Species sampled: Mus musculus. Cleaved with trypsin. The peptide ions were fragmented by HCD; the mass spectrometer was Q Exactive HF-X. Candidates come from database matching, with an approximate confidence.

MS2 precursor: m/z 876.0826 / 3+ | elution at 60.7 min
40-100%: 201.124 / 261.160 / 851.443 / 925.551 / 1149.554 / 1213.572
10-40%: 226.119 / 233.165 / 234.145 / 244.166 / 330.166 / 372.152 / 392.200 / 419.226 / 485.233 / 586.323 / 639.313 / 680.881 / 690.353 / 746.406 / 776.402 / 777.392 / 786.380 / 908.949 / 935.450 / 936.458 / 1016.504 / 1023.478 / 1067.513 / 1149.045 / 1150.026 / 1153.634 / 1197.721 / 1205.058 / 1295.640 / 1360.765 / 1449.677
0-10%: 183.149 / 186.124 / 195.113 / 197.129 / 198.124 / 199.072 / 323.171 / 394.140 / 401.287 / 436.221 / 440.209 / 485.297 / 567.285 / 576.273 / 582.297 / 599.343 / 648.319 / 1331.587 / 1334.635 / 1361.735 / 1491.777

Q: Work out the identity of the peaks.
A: 234.145 = y2; 419.226 = y4; 582.297 = y5; 639.313 = y6; 786.380 = y7; 1295.640 = y12; 648.319 = y12++; 851.443 = y15++; 908.949 = y16++; 1067.513 = y19++; 1149.045 = y20++; 1213.572 = y21++; 201.124 = b2; 330.166 = b3; 1205.058 = y21-NH3++; 1149.554 = y20++ M+1

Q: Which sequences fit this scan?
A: SIEYCDVDHRLPGNQIFGYGQSK
Match confidence: secure
Probably co-isolated: FLMYGSKPQVAEIIR (2+), giving 261.160 = b2; 392.200 = b3; 401.287 = y3; 925.551 = y8; 1360.765 = y12